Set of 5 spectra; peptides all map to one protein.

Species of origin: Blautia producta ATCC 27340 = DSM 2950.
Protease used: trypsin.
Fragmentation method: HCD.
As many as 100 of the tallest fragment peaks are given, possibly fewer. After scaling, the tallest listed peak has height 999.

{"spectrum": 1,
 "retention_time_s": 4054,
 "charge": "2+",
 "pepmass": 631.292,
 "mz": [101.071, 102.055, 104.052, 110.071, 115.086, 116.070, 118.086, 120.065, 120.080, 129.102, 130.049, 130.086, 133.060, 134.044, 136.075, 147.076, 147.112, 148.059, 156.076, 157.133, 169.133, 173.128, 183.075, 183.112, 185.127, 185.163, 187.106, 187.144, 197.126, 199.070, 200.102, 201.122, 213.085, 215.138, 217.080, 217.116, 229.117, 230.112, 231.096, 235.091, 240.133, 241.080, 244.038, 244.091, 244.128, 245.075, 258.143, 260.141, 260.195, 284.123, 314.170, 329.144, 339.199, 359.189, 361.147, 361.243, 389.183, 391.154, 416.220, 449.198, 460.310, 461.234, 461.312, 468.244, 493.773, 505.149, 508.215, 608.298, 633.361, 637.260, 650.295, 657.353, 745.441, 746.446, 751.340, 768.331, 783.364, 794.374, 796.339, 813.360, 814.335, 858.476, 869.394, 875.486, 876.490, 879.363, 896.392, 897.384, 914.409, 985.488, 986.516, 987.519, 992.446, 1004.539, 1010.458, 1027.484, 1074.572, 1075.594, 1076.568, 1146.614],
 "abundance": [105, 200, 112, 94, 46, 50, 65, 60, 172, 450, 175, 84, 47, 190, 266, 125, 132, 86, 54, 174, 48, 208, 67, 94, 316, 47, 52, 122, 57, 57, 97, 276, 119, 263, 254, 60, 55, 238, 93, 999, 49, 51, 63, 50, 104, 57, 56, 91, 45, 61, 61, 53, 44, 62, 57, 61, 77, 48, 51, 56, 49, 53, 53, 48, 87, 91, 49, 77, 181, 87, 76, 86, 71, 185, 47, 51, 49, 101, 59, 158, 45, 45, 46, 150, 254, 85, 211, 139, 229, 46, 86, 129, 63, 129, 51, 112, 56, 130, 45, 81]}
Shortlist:
- MKEFNYTITD | 0.98
Annotated peaks:
* 134.044 = y1+
* 235.091 = y2+
* 260.141 = b2+
* 389.183 = b3+
* 650.295 = b5+
* 813.360 = b6+
* 914.409 = b7+
* 1027.484 = b8+
* 217.080 = y2-H2O+
* 896.392 = b7-H2O+
* 897.384 = b7-NH3+
* 1010.458 = b8-NH3+
* 102.055 = Imm-E
* 104.052 = Imm-M
* 120.080 = Imm-F
* 136.075 = Imm-Y

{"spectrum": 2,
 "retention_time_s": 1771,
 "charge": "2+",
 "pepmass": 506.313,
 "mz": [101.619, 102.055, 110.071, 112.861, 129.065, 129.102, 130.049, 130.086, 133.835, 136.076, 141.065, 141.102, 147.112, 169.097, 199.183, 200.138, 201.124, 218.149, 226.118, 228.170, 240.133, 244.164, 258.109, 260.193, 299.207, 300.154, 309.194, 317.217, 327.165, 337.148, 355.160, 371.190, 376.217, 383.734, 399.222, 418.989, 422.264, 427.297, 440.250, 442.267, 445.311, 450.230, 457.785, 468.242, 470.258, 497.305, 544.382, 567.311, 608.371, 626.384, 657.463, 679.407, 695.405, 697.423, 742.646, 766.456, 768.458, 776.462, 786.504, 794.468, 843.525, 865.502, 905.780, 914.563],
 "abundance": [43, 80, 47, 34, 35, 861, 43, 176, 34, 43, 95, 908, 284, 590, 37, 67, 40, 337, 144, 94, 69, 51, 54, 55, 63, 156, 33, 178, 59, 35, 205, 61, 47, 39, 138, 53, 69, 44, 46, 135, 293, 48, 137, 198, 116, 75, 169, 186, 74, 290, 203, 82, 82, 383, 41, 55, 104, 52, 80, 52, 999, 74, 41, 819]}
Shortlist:
- PAGELVKVAK | 0.99
Annotated peaks:
* 147.112 = y1+
* 218.149 = y2+
* 317.217 = y3+
* 445.311 = y4+
* 544.382 = y5+
* 657.463 = y6+
* 786.504 = y7+
* 843.525 = y8+
* 422.264 = y8++
* 914.563 = y9+
* 457.785 = y9++
* 169.097 = b2+
* 226.118 = b3+
* 355.160 = b4+
* 468.242 = b5+
* 567.311 = b6+
* 695.405 = b7+
* 794.468 = b8+
* 865.502 = b9+
* 129.102 = y1-H2O+
* 130.086 = y1-NH3+
* 200.138 = y2-H2O+
* 201.124 = y2-NH3+
* 299.207 = y3-H2O+
* 427.297 = y4-H2O+
* 337.148 = b4-H2O+
* 450.230 = b5-H2O+
* 776.462 = b8-H2O+
* 141.102 = a2+
* 327.165 = a4+
* 440.250 = a5+
* 497.305 = precursor-H2O++
* 129.065 = AG internal
* 228.170 = VK internal
* 258.109 = AGE internal
* 300.154 = GEL internal
* 371.190 = AGEL internal
* 399.222 = GELV internal
* 102.055 = Imm-E

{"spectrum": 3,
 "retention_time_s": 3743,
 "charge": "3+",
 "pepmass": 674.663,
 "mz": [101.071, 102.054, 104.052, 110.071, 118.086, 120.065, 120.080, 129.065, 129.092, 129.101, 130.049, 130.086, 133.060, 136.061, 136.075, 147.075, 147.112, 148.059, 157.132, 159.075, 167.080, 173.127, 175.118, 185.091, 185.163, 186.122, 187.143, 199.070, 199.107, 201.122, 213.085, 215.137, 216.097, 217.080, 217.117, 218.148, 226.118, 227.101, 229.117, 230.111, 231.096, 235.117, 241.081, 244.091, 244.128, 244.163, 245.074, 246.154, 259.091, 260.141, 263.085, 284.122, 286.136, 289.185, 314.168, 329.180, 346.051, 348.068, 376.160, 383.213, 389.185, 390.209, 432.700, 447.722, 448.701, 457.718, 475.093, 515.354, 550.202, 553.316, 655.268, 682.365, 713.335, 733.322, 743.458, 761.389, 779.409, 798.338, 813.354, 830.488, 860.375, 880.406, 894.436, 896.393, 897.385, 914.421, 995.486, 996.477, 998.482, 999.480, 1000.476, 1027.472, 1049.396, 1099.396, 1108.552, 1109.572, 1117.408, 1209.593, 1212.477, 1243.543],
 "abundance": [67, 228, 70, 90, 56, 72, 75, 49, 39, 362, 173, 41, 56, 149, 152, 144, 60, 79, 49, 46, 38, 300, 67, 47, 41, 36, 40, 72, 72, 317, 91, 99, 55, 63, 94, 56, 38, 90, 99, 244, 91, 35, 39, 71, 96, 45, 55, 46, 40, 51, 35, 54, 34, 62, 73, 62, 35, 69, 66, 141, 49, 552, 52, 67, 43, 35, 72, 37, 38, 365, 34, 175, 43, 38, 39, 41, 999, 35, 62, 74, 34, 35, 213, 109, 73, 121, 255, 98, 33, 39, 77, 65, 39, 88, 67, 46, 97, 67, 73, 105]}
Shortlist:
- MKEFNYTITDPEGIHAR | 0.98
Annotated peaks:
* 175.118 = y1+
* 246.154 = y2+
* 383.213 = y3+
* 553.316 = y5+
* 682.365 = y6+
* 779.409 = y7+
* 390.209 = y7++
* 894.436 = y8+
* 447.722 = y8++
* 995.486 = y9+
* 260.141 = b2+
* 389.185 = b3+
* 813.354 = b6+
* 896.393 = b7-H2O+
* 448.701 = b7-H2O++
* 185.091 = DP-CO internal
* 187.143 = TI-CO internal
* 199.070 = TD-H2O internal
* 199.107 = PE-CO internal
* 213.085 = DP internal
* 215.137 = TI internal
* 217.080 = TD internal
* 227.101 = PE internal
* 284.122 = PEG internal
* 102.054 = Imm-E
* 104.052 = Imm-M
* 110.071 = Imm-H
* 120.080 = Imm-F
* 136.075 = Imm-Y

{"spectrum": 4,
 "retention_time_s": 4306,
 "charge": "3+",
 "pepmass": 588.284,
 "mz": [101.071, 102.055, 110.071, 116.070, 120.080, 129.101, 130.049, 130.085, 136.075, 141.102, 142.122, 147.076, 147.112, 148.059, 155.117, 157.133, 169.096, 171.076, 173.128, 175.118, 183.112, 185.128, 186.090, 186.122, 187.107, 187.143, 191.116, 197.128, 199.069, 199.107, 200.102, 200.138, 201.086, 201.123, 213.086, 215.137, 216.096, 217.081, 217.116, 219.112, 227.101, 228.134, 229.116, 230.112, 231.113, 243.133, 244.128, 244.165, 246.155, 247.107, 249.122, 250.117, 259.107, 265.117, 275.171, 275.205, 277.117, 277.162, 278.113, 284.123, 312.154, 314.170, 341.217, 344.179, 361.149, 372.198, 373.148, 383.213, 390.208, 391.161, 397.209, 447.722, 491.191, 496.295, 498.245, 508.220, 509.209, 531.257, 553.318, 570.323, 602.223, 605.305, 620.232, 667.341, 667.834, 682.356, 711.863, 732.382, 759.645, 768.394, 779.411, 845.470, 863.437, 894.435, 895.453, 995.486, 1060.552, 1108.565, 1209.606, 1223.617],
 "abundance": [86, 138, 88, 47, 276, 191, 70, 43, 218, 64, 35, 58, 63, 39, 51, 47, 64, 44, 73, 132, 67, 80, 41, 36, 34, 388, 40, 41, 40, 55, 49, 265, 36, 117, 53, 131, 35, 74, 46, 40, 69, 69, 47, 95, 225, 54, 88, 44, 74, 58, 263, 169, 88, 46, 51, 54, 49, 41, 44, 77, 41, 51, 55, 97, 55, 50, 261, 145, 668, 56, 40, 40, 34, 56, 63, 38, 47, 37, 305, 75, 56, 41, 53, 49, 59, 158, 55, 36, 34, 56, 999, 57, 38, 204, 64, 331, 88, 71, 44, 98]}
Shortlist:
- EFNYTITDPEGIHAR | 0.99
Annotated peaks:
* 175.118 = y1+
* 246.155 = y2+
* 383.213 = y3+
* 496.295 = y4+
* 553.318 = y5+
* 277.162 = y5++
* 682.356 = y6+
* 779.411 = y7+
* 390.208 = y7++
* 894.435 = y8+
* 447.722 = y8++
* 995.486 = y9+
* 498.245 = y9++
* 1108.565 = y10+
* 1209.606 = y11+
* 605.305 = y11++
* 277.117 = b2+
* 391.161 = b3+
* 259.107 = b2-H2O+
* 373.148 = b3-H2O+
* 102.055 = a1+
* 249.122 = a2+
* 187.143 = TI-CO internal
* 197.128 = TI-H2O internal
* 199.069 = TD-H2O internal
* 199.107 = PE-CO internal
* 213.086 = DP internal
* 215.137 = TI internal
* 217.081 = TD internal
* 227.101 = PE internal
* 247.107 = YT-H2O internal
* 250.117 = NY-CO internal
* 265.117 = YT internal
* 278.113 = NY internal
* 284.123 = PEG internal
* 110.071 = Imm-H
* 120.080 = Imm-F
* 136.075 = Imm-Y

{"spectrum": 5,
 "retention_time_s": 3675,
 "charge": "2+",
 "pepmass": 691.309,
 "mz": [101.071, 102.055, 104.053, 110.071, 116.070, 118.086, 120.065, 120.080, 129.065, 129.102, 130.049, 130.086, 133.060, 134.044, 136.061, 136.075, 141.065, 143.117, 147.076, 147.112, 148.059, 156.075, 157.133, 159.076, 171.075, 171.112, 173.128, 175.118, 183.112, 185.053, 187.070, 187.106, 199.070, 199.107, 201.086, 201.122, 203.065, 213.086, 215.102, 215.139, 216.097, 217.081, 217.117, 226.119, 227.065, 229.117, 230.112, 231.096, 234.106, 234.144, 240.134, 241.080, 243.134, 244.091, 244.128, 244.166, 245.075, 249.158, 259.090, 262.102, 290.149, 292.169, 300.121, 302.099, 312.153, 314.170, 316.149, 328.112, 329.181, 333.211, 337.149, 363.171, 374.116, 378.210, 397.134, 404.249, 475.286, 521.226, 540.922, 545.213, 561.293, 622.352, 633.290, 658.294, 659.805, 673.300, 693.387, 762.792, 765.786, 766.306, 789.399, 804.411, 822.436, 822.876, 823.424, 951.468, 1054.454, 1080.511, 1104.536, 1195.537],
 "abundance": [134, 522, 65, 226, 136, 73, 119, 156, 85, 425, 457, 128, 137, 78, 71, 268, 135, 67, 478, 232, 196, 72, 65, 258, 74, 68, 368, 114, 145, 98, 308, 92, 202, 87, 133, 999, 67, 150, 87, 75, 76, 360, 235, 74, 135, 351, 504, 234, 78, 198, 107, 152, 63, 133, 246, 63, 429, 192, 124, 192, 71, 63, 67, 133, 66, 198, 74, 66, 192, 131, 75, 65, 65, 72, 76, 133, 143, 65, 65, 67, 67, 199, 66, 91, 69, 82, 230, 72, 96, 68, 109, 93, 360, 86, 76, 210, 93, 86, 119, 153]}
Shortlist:
- GEDEEEAFAAVSK | 0.99
Annotated peaks:
* 147.112 = y1+
* 234.144 = y2+
* 333.211 = y3+
* 404.249 = y4+
* 475.286 = y5+
* 622.352 = y6+
* 693.387 = y7+
* 822.436 = y8+
* 951.468 = y9+
* 1080.511 = y10+
* 1195.537 = y11+
* 187.070 = b2+
* 302.099 = b3+
* 129.102 = y1-H2O+
* 130.086 = y1-NH3+
* 217.117 = y2-NH3+
* 804.411 = y8-H2O+
* 159.076 = a2+
* 290.149 = AFA internal
* 329.181 = AAVS internal
* 374.116 = EDE internal
* 102.055 = Imm-E
* 120.080 = Imm-F

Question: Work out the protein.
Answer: HPr family phosphocarrier protein (GXM18_13170, A0ABX6J8F5).

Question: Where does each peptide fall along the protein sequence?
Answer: MKEFNYTITD (1-10), MKEFNYTITDPEGIHAR (1-17), EFNYTITDPEGIHAR (3-17), PAGELVKVAK (18-27), GEDEEEAFAAVSK (67-79).

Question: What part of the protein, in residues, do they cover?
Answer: 47% (40 of 85 residues).